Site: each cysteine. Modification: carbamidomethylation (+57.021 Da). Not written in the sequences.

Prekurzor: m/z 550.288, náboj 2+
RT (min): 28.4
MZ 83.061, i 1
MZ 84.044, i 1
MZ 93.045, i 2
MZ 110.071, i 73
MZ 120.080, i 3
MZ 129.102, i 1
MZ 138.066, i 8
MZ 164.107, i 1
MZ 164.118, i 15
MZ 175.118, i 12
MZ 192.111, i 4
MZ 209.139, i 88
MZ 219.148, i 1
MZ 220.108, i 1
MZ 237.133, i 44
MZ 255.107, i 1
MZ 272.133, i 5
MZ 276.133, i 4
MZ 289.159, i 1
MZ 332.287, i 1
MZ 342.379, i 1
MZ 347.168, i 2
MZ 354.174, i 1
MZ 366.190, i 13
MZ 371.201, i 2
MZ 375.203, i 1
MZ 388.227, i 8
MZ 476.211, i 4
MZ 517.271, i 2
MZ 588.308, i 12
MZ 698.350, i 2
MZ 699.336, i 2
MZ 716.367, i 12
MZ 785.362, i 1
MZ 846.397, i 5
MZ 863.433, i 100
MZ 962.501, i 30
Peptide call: HVFQAEVNR, 99%
Mods: none
Elemental formula: C48H74N16O14
Monoisotopic mass: 1098.5570 Da
Matched intensity: 90%
Cleavages seen: 8 of 8
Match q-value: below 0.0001
Protein: HSP90B (MEDL_30204, A0A8S3S5L7)
Residues: 78-86
Taxon: Mytilus edulis
Neutral mass: 1098.561 Da
Labelled peaks:
* 175.118 = y1
* 289.159 = y2
* 388.227 = y3
* 517.271 = y4
* 588.308 = y5
* 716.367 = y6
* 863.433 = y7
* 962.501 = y8
* 237.133 = b2
* 272.133 = y2-NH3
* 371.201 = y3-NH3
* 698.350 = y6-H2O
* 699.336 = y6-NH3
* 366.190 = b3-H2O
* 209.139 = a2
* 276.133 = int. FQ
* 347.168 = int. FQA
* 375.203 = int. VFQ
* 476.211 = int. FQAE
* 84.044 = immonium E-H2O
* 110.071 = immonium H
* 120.080 = immonium F

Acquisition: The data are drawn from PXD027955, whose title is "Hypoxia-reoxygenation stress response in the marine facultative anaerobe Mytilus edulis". Biological source: Mytilus edulis. The study tests how isolated mitochondria of the blue mussel respond to acute hypoxia-reoxygenation stress (10 min anoxia then 15 min reoxygenation) compared with normoxic controls. Enriched mitochondrial phosphoproteins were analysed by label-free LC-MS/MS in five biological replicates per condition. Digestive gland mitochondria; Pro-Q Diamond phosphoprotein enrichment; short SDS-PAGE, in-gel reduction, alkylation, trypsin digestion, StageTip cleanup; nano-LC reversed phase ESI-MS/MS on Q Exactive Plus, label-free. Recorded for this sample: material: digestive gland mitochondria; extract: phosphoprotein enrichment; treatment: hypoxia-reoxygenation (10 min anoxia, 15 min reoxygenation). enzyme=trypsin.